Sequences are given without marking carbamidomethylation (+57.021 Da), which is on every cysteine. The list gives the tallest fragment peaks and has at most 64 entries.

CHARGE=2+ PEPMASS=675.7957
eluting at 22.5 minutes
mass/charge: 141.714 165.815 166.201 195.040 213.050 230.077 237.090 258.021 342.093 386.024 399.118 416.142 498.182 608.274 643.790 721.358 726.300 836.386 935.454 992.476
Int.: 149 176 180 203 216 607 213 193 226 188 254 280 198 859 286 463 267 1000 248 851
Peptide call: DNEGVDLGADKM[Oxidation]A
Match confidence: 99%
PTMs: oxidation on M12; Mass error: -0.0 ppm; Bond coverage: 7 of 12; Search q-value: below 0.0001; Protein: Chaperone protein DnaK (dnaK, A0A0D8FY77); Observed mass: 1349.577 Da
Annotated peaks: 213.050 b2-NH3+, 230.077 b2+, 237.090 y2+, 342.093 b3-NH3+, 399.118 b4-NH3+, 416.142 b4+, 498.182 b5-NH3+, 608.274 y6+, 721.358 y7+, 726.300 b7-NH3+, 836.386 y8+, 935.454 y9+, 992.476 y10+

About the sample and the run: Sample from Ferrimicrobium acidiphilum DSM 19497. The sample: strain: DSM 19497; material: cells. The enzyme used for digestion was trypsin. Instrument: Orbitrap Fusion (fragmentation by HCD).